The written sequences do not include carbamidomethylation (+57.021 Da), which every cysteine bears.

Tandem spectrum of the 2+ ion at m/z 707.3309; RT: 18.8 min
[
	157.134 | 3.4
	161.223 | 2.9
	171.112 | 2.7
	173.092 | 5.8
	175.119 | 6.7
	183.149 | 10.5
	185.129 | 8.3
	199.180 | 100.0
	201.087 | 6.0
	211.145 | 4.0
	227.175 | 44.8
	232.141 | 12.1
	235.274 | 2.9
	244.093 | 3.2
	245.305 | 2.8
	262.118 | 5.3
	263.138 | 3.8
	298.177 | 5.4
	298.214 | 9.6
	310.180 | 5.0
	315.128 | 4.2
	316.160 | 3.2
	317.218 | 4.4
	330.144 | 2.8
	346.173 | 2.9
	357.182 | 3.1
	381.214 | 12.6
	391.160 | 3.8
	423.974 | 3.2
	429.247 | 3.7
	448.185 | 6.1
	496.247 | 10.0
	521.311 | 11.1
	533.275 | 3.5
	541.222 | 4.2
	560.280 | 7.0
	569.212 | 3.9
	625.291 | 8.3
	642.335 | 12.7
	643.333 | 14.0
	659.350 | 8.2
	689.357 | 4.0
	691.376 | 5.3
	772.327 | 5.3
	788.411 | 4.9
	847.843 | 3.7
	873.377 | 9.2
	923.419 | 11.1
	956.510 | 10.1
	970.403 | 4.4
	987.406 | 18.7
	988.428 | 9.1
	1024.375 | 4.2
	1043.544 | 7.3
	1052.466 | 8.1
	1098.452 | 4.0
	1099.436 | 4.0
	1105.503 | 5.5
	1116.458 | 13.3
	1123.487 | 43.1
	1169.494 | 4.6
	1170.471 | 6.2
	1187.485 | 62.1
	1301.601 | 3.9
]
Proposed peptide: IIAENTM(ox)EDAYK - confident, 99%
Error: -1.5 ppm; Matched intensity: 58%; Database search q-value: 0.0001; Neutral mass: 1412.647 Da; Order not fixed by the main ion series: Y11-K12
Assigned peaks:
[
	157.134 | 3.4 internal IA-CO
	161.223 | 2.9 ?
	171.112 | 2.7 ?
	173.092 | 5.8 internal AE-CO
	175.119 | 6.7 ?
	183.149 | 10.5 ?
	185.129 | 8.3 internal IA
	199.180 | 100.0 a2+
	201.087 | 6.0 internal AE
	211.145 | 4.0 ?
	227.175 | 44.8 b2+
	232.141 | 12.1 ?
	235.274 | 2.9 ?
	244.093 | 3.2 internal EN
	245.305 | 2.8 ?
	262.118 | 5.3 ?
	263.138 | 3.8 ?
	298.177 | 5.4 ?
	298.214 | 9.6 b3+
	310.180 | 5.0 y2+
	315.128 | 4.2 ?
	316.160 | 3.2 ?
	317.218 | 4.4 ?
	330.144 | 2.8 ?
	346.173 | 2.9 ?
	357.182 | 3.1 ?
	381.214 | 12.6 y3+
	391.160 | 3.8 ?
	423.974 | 3.2 ?
	429.247 | 3.7 ?
	448.185 | 6.1 ?
	496.247 | 10.0 y4+
	521.311 | 11.1 ?
	533.275 | 3.5 ?
	541.222 | 4.2 ?
	560.280 | 7.0 ?
	569.212 | 3.9 ?
	625.291 | 8.3 y5+
	642.335 | 12.7 b6+
	643.333 | 14.0 ?
	659.350 | 8.2 ?
	689.357 | 4.0 ?
	691.376 | 5.3 ?
	772.327 | 5.3 y6+
	788.411 | 4.9 ?
	847.843 | 3.7 ?
	873.377 | 9.2 y7+
	923.419 | 11.1 y8-CH4SO+
	956.510 | 10.1 ?
	970.403 | 4.4 ?
	987.406 | 18.7 y8+
	988.428 | 9.1 ?
	1024.375 | 4.2 ?
	1043.544 | 7.3 ?
	1052.466 | 8.1 ?
	1098.452 | 4.0 y9-H2O+
	1099.436 | 4.0 y9-NH3+
	1105.503 | 5.5 ?
	1116.458 | 13.3 y9+
	1123.487 | 43.1 ?
	1169.494 | 4.6 y10-H2O+
	1170.471 | 6.2 y10-NH3+
	1187.485 | 62.1 y10+
	1301.601 | 3.9 ?
]

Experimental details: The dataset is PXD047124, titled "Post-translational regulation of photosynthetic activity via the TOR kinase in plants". The sample originates from Nicotiana benthamiana. Experimental condition: material: leaf; treatment: biotin labelling; time: 2 h; extract: streptavidin enrichment of biotinylated proteins. Peptides were generated by digestion with trypsin. The fragmentation method was HCD, and the measurements were made on Q Exactive.